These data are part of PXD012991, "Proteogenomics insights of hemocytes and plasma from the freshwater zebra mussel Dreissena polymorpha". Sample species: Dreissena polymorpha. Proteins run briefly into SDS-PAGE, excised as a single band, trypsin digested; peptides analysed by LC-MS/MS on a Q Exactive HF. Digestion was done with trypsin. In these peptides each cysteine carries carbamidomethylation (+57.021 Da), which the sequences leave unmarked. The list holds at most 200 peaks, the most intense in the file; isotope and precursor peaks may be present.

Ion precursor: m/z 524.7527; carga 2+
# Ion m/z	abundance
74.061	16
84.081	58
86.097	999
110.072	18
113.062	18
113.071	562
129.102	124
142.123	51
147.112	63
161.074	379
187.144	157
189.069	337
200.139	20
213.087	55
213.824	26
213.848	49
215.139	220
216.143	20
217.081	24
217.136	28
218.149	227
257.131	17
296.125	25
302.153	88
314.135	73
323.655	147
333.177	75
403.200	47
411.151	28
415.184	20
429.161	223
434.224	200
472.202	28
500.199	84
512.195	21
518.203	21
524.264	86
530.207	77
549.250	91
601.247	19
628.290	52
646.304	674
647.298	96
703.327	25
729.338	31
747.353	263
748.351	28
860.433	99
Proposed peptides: {"GMITPDTDAK": 0.99}
Mods: none; Chemical formula: C43H73N11O17S; Monoisotopic mass: 1047.4907 Da; Matched intensity: 81%; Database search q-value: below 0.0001; Source protein: ATP synthase alpha subunit C-terminal domain-containing protein (DPMN_112918, A0A9D4KHR7); Taxon: Dreissena polymorpha; Order not fixed by the main ion series: G1-M2
Fragment ions: [(86.10, "imm. L/I"), (646.30, "y6"), (161.07, "a2"), (189.07, "b2"), (747.35, "y7"), (218.15, "y2"), (429.16, "internal-PDTD"), (215.14, "internal-IT"), (434.22, "y4"), (187.14, "internal-IT-28"), (323.66, "y6^2+"), (129.10, "y1-18"), (860.43, "y8"), (549.25, "y5"), (302.15, "b3"), (500.20, "internal-PDTDA"), (333.18, "y3"), (314.14, "internal-TPD"), (147.11, "y1"), (84.08, "imm. K-17"), (213.09, "internal-PD"), (628.29, "y6-18"), (403.20, "b4"), (729.34, "y7-18"), (748.35, "y7 M+1"), (296.13, "internal-TPD-18"), (217.08, "internal-DT"), (216.14, "internal-IT M+1"), (200.14, "y2-18"), (415.18, "internal-TPDT"), (74.06, "imm. T")]